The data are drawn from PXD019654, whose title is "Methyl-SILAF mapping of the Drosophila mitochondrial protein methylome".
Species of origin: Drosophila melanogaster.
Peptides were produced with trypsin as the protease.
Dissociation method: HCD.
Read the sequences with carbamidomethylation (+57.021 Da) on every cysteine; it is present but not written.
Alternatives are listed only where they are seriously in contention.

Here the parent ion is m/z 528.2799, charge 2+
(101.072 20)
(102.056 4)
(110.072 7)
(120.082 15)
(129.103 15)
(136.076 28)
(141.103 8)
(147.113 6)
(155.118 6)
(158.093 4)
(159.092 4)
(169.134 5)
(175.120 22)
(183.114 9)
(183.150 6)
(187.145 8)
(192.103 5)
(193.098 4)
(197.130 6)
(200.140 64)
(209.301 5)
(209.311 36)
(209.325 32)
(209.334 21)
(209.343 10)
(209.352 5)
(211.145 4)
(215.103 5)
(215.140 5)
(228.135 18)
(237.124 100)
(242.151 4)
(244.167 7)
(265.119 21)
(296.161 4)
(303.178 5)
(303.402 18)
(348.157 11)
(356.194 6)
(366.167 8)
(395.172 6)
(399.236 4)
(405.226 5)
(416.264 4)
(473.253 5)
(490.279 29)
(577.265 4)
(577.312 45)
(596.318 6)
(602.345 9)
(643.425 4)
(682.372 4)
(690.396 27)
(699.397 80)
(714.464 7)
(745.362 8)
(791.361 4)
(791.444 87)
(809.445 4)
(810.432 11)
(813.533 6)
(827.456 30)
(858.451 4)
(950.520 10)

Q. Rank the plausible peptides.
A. TYTLSPAFR
Confidence in the match: confident
Next best: none

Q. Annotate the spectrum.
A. 120.082 is F immonium, 136.076 is Y immonium, 158.093 is y1-17, 175.120 is y1, 187.145 is int. TL-28, 197.130 is int. TL-18, 215.140 is int. TL, 237.124 is a2, 265.119 is b2, 348.157 is b3-18, 366.167 is b3, 473.253 is y4-17, 490.279 is y4, 577.312 is y5, 690.396 is y6, 791.444 is y7
Probably co-isolated: NIQPWLQR, 2+, precursor 527.80. Ions: 228.135 is b2, 303.178 is y2, 356.194 is b3, 416.264 is y3, 602.345 is y4, 699.397 is y5, 827.456 is y6